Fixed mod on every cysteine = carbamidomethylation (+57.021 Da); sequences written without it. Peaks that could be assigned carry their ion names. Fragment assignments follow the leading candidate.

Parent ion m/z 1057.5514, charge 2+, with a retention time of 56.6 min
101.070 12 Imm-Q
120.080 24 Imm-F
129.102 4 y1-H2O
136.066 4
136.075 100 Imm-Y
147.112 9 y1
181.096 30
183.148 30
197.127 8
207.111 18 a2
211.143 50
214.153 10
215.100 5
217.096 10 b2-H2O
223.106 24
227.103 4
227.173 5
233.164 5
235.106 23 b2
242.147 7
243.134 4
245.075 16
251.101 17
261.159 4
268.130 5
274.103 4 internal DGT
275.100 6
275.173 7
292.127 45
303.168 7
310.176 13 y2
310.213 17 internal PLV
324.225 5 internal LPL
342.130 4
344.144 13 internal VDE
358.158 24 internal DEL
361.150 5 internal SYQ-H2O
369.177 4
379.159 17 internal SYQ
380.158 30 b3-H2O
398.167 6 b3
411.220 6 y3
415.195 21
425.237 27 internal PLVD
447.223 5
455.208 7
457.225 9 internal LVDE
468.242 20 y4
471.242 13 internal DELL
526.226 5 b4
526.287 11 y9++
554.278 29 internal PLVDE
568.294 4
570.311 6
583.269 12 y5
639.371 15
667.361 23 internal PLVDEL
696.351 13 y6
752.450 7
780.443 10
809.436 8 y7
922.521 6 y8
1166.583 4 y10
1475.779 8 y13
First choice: FSYQLPLVDELLLDGTYK [99%]
Mods: none
Chemical formula: C100H152N20O30
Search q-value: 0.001
Order taken from the database: F1-S2, P6-V8

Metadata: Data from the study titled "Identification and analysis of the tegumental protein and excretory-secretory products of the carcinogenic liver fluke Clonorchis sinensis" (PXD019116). The study's record names Rattus norvegicus and Clonorchis sinensis. Conditions of this sample: time: adult stage. Protease for the digest: trypsin. The mass spectrometer used for acquisition was LTQ Orbitrap Elite.